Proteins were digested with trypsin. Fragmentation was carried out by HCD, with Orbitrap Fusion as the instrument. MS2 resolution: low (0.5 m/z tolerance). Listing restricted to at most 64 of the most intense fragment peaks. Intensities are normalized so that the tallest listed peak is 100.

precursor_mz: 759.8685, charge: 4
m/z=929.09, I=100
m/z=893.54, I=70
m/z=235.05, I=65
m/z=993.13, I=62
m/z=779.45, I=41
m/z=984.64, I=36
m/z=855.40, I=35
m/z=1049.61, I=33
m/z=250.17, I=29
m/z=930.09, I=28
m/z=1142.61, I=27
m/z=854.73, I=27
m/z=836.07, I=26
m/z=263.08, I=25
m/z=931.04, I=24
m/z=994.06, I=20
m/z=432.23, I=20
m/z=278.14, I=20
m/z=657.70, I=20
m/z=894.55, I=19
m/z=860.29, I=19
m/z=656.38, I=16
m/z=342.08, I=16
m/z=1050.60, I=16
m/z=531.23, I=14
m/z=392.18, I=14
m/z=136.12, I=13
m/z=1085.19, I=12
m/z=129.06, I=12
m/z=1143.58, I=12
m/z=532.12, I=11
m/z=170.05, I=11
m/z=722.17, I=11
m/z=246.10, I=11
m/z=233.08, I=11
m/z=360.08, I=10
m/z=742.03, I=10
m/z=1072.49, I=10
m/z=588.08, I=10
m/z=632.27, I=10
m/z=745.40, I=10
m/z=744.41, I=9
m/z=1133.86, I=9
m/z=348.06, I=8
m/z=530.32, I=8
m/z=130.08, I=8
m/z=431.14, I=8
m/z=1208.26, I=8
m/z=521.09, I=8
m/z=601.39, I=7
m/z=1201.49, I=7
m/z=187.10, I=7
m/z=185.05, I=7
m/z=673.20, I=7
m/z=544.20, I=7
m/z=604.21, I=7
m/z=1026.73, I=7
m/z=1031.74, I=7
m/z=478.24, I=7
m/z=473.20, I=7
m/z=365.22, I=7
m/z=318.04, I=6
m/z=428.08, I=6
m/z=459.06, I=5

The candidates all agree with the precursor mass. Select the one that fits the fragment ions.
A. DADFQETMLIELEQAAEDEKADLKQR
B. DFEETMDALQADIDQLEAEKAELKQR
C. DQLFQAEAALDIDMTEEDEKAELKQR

Select B (DFEETMDALQADIDQLEAEKAELKQR).

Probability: 0.99
Peak identities: a2 (235.05); b2 (263.08); b3 (392.18); y3 (431.14); b4 (521.09); y4 (544.20); y10^2+ (601.39); b5-18 (604.21); y5 (673.20); y12^2+ (722.17); y6 (744.41); y13^2+ (779.45); y14^2+ (836.07); y15^2+ (893.54); y16^2+ (929.09); y17^2+ (993.13); y18^2+ (1049.61); y9 (1072.49); y19^2+ (1085.19); y20^2+ (1142.61); y10 (1201.49); y21^2+ (1208.26)